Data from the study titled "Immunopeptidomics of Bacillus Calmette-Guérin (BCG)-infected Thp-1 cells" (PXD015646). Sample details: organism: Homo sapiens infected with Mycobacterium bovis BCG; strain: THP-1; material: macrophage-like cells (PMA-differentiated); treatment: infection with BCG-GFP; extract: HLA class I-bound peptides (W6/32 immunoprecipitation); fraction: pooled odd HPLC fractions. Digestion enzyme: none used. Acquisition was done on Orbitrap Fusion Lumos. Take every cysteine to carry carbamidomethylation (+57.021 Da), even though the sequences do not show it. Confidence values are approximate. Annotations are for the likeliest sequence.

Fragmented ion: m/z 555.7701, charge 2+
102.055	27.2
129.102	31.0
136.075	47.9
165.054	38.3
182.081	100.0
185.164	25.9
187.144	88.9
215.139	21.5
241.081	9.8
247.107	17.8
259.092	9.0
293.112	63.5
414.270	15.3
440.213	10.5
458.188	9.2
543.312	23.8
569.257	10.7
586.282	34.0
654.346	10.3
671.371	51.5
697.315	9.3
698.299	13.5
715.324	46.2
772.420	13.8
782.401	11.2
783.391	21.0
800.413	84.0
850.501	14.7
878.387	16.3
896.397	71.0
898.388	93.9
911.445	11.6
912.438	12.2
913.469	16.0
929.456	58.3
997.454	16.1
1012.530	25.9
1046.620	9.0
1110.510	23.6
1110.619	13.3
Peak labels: {"imm. E": 102.06, "imm. Y": 136.08, "y1": 182.08, "a2": 187.14, "b2": 215.14, "internal EE-H2O": 241.08, "internal EE": 259.09, "y2-H2O": 293.11, "b4": 414.27, "internal AEQE": 458.19, "b5": 543.31, "b6-NH3": 654.35, "b6": 671.37, "a7": 772.42, "b7-H2O": 782.40, "b7-NH3": 783.39, "b7": 800.41, "y7-H2O": 878.39, "y7": 896.40, "b8-H2O": 911.45, "b8-NH3": 912.44, "b8": 929.46}
First choice: TLKAEQEEY
Chance of being right: 99%
Other possibilities: nothing close
Mods: none
Monoisotopic mass: 1109.5241 Da
Precursor error: +1.4 ppm
Bond coverage: 6 of 8
Observed mass: 1109.526 Da
Order not shown by the fragments: T1-L2, K3-A4